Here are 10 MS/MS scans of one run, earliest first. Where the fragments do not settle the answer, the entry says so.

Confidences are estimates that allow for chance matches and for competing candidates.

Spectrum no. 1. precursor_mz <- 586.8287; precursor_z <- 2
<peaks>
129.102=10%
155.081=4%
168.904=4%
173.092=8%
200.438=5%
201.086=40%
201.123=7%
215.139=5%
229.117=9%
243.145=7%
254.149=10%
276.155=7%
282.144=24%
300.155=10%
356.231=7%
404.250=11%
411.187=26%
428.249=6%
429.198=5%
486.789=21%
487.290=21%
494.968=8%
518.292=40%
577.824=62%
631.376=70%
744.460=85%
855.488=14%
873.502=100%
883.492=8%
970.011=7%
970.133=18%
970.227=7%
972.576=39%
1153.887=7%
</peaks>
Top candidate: EAVELLNKEK
Estimated probability: 99%
Modified residues: none
Precursor error: -1.7 ppm
What each peak is:
129.102  y1-H2O
173.092  a2
201.086  b2
201.123  int. VE-CO
229.117  int. VE
243.145  int. NK
276.155  y2
282.144  b3-H2O
300.155  b3
356.231  int. LNK
404.250  y3
411.187  b4-H2O
428.249  y7-H2O(2+)
429.198  b4
486.789  y8(2+)
487.290  y8(2+)+i
518.292  y4
577.824  precursor-H2O(2+)
631.376  y5
744.460  y6
855.488  y7-H2O
873.502  y7
972.576  y8

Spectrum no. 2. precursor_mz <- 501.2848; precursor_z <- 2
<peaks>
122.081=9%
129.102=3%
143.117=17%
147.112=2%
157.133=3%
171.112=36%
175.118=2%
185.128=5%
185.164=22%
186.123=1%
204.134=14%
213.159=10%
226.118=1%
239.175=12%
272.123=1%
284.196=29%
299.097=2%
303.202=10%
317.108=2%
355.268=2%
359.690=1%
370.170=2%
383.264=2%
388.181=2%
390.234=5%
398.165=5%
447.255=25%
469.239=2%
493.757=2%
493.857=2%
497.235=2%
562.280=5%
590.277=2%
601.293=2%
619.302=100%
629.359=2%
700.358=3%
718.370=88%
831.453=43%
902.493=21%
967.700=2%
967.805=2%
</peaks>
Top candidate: VAIVGDGSVGK
Estimated probability: 99%
Modified residues: none
Precursor error: -0.3 ppm
What each peak is:
129.102  y1-H2O
143.117  a2
147.112  y1
157.133  int. AI-CO
171.112  b2
185.128  int. AI
185.164  int. IV-CO
186.123  y2-H2O
204.134  y2
213.159  int. IV
272.123  int. VGD
284.196  b3
303.202  y3
317.108  int. GDGS
355.268  a4
359.690  y8(2+)
383.264  b4
390.234  y4
447.255  y5
562.280  y6
601.293  y7-H2O
619.302  y7
700.358  y8-H2O
718.370  y8
831.453  y9
902.493  y10

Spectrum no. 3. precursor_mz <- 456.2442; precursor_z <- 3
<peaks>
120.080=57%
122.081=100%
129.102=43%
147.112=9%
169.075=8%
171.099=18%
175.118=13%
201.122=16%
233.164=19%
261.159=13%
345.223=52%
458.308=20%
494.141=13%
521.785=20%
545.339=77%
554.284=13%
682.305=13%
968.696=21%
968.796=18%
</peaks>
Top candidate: FLKDNGM[Oxidation]SLVAR
Estimated probability: 90%
Modified residues: oxidation on M7
Precursor error: +2.4 ppm
What each peak is:
120.080  immonium F
175.118  y1
201.122  int. SL
233.164  a2
261.159  b2
345.223  y3
458.308  y4
545.339  y5

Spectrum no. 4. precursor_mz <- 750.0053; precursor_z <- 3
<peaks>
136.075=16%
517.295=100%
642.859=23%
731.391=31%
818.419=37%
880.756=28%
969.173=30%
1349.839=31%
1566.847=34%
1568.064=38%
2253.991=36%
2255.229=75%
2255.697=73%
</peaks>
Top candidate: NFKEEEYGNGDFSVDPVSSK
Estimated probability: 60%
Runners-up: another sequence or form (40%)
What each peak is:
136.075  immonium Y
517.295  y5
731.391  y7
818.419  y8

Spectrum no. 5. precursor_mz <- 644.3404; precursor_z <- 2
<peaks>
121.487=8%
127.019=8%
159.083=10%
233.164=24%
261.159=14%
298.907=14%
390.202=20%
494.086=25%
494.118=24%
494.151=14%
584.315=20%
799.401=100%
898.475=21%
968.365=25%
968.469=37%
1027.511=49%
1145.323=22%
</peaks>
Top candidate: LFEVGSAPNPTR
Estimated probability: 90%
Modified residues: none
Precursor error: +3.4 ppm
What each peak is:
233.164  a2
261.159  b2
390.202  b3
584.315  y5
799.401  y8
898.475  y9
1027.511  y10

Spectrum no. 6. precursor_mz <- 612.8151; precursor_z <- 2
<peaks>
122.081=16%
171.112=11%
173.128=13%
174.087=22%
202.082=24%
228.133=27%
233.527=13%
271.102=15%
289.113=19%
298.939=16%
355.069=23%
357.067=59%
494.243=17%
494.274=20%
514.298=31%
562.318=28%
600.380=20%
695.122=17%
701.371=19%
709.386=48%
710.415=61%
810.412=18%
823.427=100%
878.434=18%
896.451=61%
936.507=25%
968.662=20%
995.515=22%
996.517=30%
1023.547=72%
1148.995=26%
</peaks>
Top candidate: NSSLNFSQLSK
Estimated probability: 99%
Modified residues: none
Precursor error: +0.8 ppm
What each peak is:
174.087  a2
202.082  b2
271.102  b3-H2O
289.113  b3
562.318  y5
709.386  y6
823.427  y7
936.507  y8
1023.547  y9

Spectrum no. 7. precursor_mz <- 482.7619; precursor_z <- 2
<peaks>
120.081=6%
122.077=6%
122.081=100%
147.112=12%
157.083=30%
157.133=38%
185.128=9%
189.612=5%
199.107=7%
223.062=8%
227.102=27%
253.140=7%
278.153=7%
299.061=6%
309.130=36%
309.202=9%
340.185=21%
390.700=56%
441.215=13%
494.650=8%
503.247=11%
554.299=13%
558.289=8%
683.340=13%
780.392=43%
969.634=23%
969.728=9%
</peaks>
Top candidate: AIPEIYMK
Estimated probability: 99%
Modified residues: none
Precursor error: -0.7 ppm
What each peak is:
147.112  y1
157.133  a2
185.128  b2
278.153  y2
340.185  int. IPE
390.700  y6(2+)
441.215  y3
503.247  int. PEIY
554.299  y4
683.340  y5
780.392  y6

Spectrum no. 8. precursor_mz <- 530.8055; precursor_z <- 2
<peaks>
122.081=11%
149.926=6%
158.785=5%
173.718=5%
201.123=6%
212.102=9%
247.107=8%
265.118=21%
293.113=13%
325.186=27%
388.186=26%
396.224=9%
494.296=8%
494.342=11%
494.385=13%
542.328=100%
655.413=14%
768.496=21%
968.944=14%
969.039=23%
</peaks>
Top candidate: EYLLPNIAK
Estimated probability: 90%
Modified residues: none
Precursor error: +0.0 ppm
What each peak is:
201.123  y2-NH3
212.102  int. PN
265.118  a2
293.113  b2
325.186  int. LPN
388.186  b3-H2O
396.224  int. PNIA
542.328  y5
655.413  y6
768.496  y7

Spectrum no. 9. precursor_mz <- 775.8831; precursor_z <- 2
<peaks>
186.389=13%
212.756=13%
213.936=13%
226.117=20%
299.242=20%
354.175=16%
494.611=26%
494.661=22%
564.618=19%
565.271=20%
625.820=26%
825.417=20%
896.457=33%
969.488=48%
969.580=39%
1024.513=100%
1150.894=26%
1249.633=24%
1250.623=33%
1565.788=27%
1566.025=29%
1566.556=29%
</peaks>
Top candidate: DSVPQQAFIDQFR
Estimated probability: 90%
Modified residues: none
Precursor error: -0.6 ppm
What each peak is:
354.175  int. PQQ
565.271  y4
825.417  y6
896.457  y7
1024.513  y8
1249.633  y10

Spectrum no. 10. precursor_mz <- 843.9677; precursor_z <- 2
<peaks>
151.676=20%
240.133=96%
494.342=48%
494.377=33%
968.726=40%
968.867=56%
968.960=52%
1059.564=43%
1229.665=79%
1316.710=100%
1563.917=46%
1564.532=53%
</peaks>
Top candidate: ASVISGINEVTNLIEK
Estimated probability: 60%
Runners-up: another sequence or form (40%)
What each peak is:
240.133  b3-H2O
1059.564  y9
1229.665  y11
1316.710  y12

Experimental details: The analysed material came from Spironucleus salmonicida. Native anti-HA co-immunoprecipitation from wild-type and HA-CHC transgenic S. salmonicida trophozoites without cross-linking; SDS-PAGE, Instant blue staining, in-gel trypsin digestion; label-free LC-MS/MS on Orbitrap Fusion Lumos; Scaffold spectral-count filtering. Experimental condition: extract: native anti-HA co-immunoprecipitation eluate. The protease here was trypsin. Instrument: Orbitrap Fusion Lumos.